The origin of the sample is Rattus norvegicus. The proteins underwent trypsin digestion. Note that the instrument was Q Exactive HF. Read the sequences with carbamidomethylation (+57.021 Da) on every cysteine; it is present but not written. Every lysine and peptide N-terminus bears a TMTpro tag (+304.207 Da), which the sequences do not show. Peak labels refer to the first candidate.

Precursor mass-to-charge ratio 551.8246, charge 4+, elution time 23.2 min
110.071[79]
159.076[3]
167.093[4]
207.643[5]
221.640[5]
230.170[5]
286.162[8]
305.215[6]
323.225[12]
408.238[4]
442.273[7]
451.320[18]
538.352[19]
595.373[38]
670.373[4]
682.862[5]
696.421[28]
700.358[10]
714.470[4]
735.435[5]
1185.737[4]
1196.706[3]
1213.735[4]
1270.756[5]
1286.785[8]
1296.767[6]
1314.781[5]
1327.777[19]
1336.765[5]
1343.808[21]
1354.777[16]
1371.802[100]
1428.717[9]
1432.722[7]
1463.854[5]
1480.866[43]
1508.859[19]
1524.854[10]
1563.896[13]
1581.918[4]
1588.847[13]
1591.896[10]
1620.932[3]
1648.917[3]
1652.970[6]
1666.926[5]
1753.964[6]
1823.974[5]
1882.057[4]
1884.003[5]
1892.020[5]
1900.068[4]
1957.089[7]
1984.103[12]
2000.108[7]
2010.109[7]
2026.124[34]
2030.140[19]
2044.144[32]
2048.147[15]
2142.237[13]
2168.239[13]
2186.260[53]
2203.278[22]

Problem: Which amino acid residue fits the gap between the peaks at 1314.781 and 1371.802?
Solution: Gap: 57.021 | Match: glycine (G) | Residue mass: 57.021

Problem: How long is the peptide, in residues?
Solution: It has 15 residues.

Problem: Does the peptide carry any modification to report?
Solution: No modification to report.

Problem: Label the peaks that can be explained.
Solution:
imm H: 110.071
int(TG): 159.076
whole tag: 305.215
y5-H2O++: 408.238
y1: 451.320
y2: 538.352
y3: 595.373
y4: 696.421
b3: 714.470
parent+++: 735.435
a8: 1185.737
b8-NH3: 1196.706
b8: 1213.735
a9: 1286.785
b9-H2O: 1296.767
b9: 1314.781
a10: 1343.808
b10-NH3: 1354.777
b10: 1371.802
a11: 1480.866
b11: 1508.859
b12-H2O: 1591.896
b13-H2O: 1648.917
b13: 1666.926
b14: 1753.964

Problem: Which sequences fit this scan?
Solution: RPRPTTVTTGHTGSK (99%)

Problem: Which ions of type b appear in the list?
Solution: b3, b8, b9, b10, b11, b13 and b14.

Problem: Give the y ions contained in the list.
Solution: y1, y2, y3 and y4.

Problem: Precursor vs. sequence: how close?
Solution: +0.5 ppm, based on a calculated m/z of 551.8243.

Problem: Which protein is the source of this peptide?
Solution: calcium/calmodulin-dependent protein kinase (Camk1d, A6JLY7), residues 371 to 385.